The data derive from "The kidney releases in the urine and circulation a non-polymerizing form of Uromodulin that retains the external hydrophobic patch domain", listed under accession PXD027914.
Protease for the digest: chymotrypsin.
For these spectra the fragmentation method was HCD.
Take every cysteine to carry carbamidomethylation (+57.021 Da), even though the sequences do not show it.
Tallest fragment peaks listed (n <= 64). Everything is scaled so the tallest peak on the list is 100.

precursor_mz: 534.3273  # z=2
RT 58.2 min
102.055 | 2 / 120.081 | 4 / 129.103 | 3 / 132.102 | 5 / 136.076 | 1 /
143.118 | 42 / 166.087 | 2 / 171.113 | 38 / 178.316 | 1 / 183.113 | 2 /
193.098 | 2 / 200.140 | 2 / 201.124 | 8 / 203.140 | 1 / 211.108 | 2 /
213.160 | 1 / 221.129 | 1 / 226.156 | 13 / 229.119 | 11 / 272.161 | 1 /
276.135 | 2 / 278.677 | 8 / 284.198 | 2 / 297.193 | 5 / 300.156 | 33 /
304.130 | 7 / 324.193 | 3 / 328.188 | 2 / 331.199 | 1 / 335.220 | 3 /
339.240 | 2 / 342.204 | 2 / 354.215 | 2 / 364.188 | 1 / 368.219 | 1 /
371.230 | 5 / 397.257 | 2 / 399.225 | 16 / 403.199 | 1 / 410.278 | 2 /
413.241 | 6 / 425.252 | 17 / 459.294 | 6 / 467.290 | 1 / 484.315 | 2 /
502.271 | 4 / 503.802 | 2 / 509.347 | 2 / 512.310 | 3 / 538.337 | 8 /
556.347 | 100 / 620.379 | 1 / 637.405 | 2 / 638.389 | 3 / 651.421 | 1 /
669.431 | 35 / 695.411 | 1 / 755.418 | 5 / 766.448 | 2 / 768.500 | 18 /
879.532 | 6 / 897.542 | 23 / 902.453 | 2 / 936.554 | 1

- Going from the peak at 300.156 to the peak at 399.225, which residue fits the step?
  Gap: 99.069 | Match: valine (V) | Residue mass: 99.068

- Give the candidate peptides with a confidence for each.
  AVEVLPKAGAL [99%]

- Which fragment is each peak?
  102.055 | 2 imm E / 120.081 | 4 none / 129.103 | 3 none / 132.102 | 5 y1 / 136.076 | 1 none /
143.118 | 42 a2 / 166.087 | 2 none / 171.113 | 38 b2 / 178.316 | 1 none / 183.113 | 2 none /
193.098 | 2 none / 200.140 | 2 internal-KA / 201.124 | 8 internal-VE-CO / 203.140 | 1 y2 / 211.108 | 2 internal-VE-H2O /
213.160 | 1 internal-VL / 221.129 | 1 none / 226.156 | 13 internal-PK / 229.119 | 11 internal-VE / 272.161 | 1 a3 /
276.135 | 2 none / 278.677 | 8 y6^2 / 284.198 | 2 none / 297.193 | 5 internal-PKA / 300.156 | 33 b3 /
304.130 | 7 none / 324.193 | 3 internal-EVL-H2O / 328.188 | 2 internal-VEV / 331.199 | 1 y4 / 335.220 | 3 y7^2 /
339.240 | 2 internal-LPK / 342.204 | 2 internal-EVL / 354.215 | 2 internal-PKAG / 364.188 | 1 none / 368.219 | 1 none /
371.230 | 5 a4 / 397.257 | 2 none / 399.225 | 16 b4 / 403.199 | 1 none / 410.278 | 2 internal-LPKA /
413.241 | 6 none / 425.252 | 17 internal-PKAGA / 459.294 | 6 y5 / 467.290 | 1 none / 484.315 | 2 a5 /
502.271 | 4 none / 503.802 | 2 none / 509.347 | 2 none / 512.310 | 3 b5 / 538.337 | 8 none /
556.347 | 100 y6 / 620.379 | 1 none / 637.405 | 2 none / 638.389 | 3 none / 651.421 | 1 none /
669.431 | 35 y7 / 695.411 | 1 none / 755.418 | 5 none / 766.448 | 2 none / 768.500 | 18 y8 /
879.532 | 6 y9-H2O / 897.542 | 23 y9 / 902.453 | 2 none / 936.554 | 1 b10

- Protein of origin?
  Gelsolin (GSN, P06396), residues 578 to 588.